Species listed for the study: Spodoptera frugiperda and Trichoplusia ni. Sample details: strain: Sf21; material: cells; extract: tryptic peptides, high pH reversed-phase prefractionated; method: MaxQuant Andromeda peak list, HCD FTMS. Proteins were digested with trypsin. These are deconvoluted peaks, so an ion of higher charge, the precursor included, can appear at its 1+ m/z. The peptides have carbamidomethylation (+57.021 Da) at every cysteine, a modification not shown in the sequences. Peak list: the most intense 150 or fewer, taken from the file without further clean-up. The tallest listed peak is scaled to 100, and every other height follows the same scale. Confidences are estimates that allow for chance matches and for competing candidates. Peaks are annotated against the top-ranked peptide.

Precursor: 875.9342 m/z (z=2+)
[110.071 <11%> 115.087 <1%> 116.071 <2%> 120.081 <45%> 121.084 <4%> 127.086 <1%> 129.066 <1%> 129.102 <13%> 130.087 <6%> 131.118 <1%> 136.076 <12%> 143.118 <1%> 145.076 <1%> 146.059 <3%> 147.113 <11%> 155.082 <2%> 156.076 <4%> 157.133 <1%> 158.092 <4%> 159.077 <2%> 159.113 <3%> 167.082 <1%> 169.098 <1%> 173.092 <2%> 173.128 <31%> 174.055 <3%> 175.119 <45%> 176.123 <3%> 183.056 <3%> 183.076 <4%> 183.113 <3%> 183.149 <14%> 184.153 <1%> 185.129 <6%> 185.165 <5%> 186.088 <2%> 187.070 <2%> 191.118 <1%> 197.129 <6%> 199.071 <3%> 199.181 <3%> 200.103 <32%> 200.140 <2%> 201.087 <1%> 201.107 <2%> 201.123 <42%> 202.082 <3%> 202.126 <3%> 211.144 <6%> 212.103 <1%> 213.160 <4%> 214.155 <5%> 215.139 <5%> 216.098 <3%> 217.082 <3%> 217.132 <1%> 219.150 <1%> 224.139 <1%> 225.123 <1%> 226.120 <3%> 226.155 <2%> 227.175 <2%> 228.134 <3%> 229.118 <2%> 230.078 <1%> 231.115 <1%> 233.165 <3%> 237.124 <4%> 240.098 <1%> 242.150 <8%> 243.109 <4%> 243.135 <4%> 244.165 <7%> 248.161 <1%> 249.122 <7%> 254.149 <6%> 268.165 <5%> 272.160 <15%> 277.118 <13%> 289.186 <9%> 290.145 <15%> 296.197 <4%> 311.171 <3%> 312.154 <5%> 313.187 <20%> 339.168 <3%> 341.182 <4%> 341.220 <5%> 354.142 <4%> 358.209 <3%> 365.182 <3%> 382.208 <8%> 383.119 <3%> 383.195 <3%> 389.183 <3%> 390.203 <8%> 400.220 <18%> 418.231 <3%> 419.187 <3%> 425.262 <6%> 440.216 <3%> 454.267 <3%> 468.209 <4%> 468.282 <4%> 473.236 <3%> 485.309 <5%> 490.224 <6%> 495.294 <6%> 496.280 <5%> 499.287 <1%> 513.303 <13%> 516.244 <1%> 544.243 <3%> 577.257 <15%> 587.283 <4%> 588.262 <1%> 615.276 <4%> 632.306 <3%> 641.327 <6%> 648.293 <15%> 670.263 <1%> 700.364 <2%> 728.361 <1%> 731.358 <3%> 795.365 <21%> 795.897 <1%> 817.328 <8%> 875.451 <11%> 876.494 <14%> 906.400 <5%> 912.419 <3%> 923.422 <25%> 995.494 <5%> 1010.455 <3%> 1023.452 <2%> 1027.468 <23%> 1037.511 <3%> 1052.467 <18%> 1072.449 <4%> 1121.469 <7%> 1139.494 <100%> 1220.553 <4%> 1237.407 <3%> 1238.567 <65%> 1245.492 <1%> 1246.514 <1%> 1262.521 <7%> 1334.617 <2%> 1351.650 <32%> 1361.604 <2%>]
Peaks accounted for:
* 120.081 = imm. F
* 121.084 = imm. F isotope
* 157.133 = internal LA-CO
* 158.092 = y1-NH3
* 159.077 = internal AS
* 173.092 = internal AE-CO
* 173.128 = a2
* 175.119 = y1
* 176.123 = y1 isotope
* 183.076 = internal AE-H2O
* 183.113 = b2-H2O
* 185.129 = internal LA
* 185.165 = internal LV-CO
* 199.071 = internal SE-H2O
* 200.103 = internal AQ
* 201.087 = internal AE
* 201.107 = internal AQ isotope
* 201.123 = b2
* 202.126 = b2 isotope
* 213.160 = internal LV
* 214.155 = internal QL-CO
* 217.082 = internal SE
* 242.150 = internal QL
* 244.165 = a3
* 254.149 = b3-H2O
* 272.160 = b3
* 290.145 = y2
* 313.187 = internal LAQ
* 341.220 = internal QLV
* 382.208 = b4-H2O
* 383.195 = b4-NH3
* 400.220 = b4
* 419.187 = y3
* 485.309 = a5
* 490.224 = y4
* 495.294 = b5-H2O
* 496.280 = b5-NH3
* 513.303 = b5
* 577.257 = y5
* 648.293 = y6
* 731.358 = y13-H2O++
* 795.365 = y7
* 906.400 = y8-NH3
* 923.422 = y8
* 1052.467 = y9
* 1139.494 = y10
* 1220.553 = y11-H2O
* 1238.567 = y11
* 1334.617 = y12-NH3
* 1351.650 = y12
Possible sequences:
#1 SLAQLVSEQFASAEDR [very strong]
PTMs: none | Chemical formula: C74H119N21O28 | Share of listed intensity explained: 64% | Bonds covered: 14 of 15 | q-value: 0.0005 | Precursor neutral mass: 1749.854 Da | Stretches of unproven order: S1-L2